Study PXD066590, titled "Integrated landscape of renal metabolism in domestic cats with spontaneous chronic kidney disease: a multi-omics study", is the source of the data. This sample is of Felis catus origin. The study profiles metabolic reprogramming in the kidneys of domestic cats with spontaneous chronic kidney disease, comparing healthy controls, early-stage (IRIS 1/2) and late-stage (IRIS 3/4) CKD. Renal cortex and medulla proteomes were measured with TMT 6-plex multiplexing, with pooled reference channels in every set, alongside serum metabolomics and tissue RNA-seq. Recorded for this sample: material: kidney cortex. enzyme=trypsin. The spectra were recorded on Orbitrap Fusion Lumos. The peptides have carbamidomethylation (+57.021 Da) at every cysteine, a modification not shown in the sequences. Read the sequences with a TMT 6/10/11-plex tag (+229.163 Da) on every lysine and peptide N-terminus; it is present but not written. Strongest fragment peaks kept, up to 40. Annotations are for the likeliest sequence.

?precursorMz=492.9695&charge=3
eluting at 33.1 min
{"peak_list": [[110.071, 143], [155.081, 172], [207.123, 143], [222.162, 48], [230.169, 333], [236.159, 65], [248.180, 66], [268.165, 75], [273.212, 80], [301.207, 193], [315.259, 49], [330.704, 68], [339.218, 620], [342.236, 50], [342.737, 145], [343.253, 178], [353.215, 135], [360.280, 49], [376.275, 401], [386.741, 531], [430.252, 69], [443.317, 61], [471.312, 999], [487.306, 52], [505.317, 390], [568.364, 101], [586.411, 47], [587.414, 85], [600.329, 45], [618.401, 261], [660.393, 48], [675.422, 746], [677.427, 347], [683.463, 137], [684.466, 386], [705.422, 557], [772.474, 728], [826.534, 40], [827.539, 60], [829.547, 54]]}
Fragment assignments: 110.071 = imm. H | 155.081 = PG internal | 230.169 = cleaved tag | 268.165 = PGL internal | 315.259 = a1 | 343.253 = b1 | 353.215 = b4++ | 376.275 = y1 | 386.741 = y5++ | 430.252 = b6++ | 443.317 = a2 | 471.312 = b2 | 487.306 = y2-H2O | 505.317 = y2 | 568.364 = b3 | 618.401 = y3 | 675.422 = y4 | 677.427 = a4 | 705.422 = b4 | 772.474 = y5
Proposed peptides:
#1 LQPHPGLEK, 99%
Modified residues: only the fixed ones; Elemental formula: C62[13C]8H115N15[15N]2O17; Calculated mass: 1475.8866 Da; Mass error: +0.1 ppm; Matched intensity: 72%; Cleavages seen: 8 of 8; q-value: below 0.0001; Species: Felis catus; Measured neutral mass: 1475.887 Da; Residues the ladder does not order: none